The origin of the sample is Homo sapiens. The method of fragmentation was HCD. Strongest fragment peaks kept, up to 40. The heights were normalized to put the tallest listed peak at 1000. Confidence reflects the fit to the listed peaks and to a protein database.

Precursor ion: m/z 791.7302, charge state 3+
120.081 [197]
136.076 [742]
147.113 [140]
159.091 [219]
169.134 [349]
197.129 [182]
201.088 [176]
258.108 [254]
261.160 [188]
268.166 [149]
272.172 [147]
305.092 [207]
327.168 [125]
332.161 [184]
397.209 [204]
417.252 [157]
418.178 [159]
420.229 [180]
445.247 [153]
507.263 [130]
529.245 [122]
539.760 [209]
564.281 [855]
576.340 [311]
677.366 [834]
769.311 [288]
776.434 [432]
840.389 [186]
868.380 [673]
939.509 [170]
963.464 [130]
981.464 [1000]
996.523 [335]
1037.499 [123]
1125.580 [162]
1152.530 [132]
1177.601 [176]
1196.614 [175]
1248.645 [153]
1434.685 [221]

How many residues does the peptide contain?
23 residues in total.

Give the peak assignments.
147.113,y1
420.229,y3
507.263,y4
564.281,y5
677.366,y6
776.434,y7
939.509,y8
996.523,y9
1125.580,y10
1196.614,y11
769.311,b8
868.380,b9
981.464,b10
539.760,b11^2
1177.601,b12
1248.645,b13
1434.685,b15
963.464,b10-H2O
840.389,a9
169.134,internal PV-CO
197.129,internal PV
201.088,internal AE
258.108,internal AEG
268.166,internal PVA
305.092,internal GSC[Carbamidomethyl]
397.209,internal PVAE
418.178,internal IGSC[Carbamidomethyl]
136.076,imm. Y

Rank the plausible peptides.
DSGDGVTHVIPVAEGYVIGSC[Carbamidomethyl]IK
Probability: 0.99

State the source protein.
Actin-related protein 3C (ACTR3C, Q9C0K3), residues 40 to 62 (not unique: other genes encoding it, 2).